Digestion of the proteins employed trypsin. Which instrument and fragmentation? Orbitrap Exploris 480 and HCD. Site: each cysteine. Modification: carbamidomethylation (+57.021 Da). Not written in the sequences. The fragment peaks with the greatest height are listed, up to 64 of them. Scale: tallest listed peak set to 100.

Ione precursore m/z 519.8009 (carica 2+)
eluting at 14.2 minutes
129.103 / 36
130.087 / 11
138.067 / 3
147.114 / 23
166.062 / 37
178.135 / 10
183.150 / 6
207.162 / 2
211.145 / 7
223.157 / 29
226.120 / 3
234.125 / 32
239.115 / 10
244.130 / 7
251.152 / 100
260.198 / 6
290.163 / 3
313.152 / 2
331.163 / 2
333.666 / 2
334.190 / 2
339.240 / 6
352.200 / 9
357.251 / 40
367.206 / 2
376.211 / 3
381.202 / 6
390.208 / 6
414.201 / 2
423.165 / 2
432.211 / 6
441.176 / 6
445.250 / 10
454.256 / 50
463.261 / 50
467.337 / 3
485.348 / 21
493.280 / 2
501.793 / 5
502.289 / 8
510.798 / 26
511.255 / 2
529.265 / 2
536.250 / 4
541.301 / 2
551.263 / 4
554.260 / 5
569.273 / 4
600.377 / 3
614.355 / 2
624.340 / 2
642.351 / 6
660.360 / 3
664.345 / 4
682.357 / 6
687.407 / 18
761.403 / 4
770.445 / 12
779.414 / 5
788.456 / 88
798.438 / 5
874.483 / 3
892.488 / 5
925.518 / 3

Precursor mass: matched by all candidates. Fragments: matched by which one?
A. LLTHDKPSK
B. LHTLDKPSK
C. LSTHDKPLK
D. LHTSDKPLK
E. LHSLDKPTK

D = LHTSDKPLK. Matched b and y ions stand at 4 for A, 8 for B, 12 for C, 16 for D and 6 for E.

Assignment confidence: 0.99
Interpreted peaks: y1-18 129.103; y1-17 130.087; y1 147.114; PL-28 internal 183.150; PL internal 211.145; a2 223.157; HT internal 239.115; DK internal 244.130; b2 251.152; y2 260.198; SDK-18 internal 313.152; SDK internal 331.163; b3-18 334.190; y3-18 339.240; b3 352.200; y3 357.251; b7-18^2+ 381.202; b7^2+ 390.208; TSDK internal 432.211; HTSD internal 441.176; y8-18^2+ 454.256; y8^2+ 463.261; y4-18 467.337; y4 485.348; precursor-18^2+ 510.798; b5-18 536.250; b5 554.260; y5 600.377; b6-18 664.345; b6 682.357; y6 687.407; b7-18 761.403; y7-18 770.445; b7 779.414; y7 788.456; b8-18 874.483; b8 892.488; y8 925.518